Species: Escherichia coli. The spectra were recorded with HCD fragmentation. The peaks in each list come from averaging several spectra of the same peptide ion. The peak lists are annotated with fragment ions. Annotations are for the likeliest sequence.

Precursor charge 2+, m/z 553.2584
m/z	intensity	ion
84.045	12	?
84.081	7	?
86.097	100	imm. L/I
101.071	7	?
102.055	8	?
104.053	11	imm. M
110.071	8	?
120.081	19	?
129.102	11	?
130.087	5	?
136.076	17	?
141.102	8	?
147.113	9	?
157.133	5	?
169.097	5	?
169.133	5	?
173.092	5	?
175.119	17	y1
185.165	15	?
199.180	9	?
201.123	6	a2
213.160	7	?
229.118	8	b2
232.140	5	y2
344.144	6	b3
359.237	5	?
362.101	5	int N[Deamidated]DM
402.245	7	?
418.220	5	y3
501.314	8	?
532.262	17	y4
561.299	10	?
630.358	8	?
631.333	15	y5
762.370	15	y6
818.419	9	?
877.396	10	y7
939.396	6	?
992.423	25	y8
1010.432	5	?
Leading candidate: LN[Deamidated]DMVNWGR
How sure: 0.99
Also possible: none in contention
Mods: deamidation on N2; Elemental formula: C47H72N14O15S; Backbone bonds with an ion: 8 of 8; Protein: NADH-quinone oxidoreductase subunit B (nuoB, P0AFC7); Protein positions: 42-50; Organism: Escherichia coli; Stretches of unproven order: none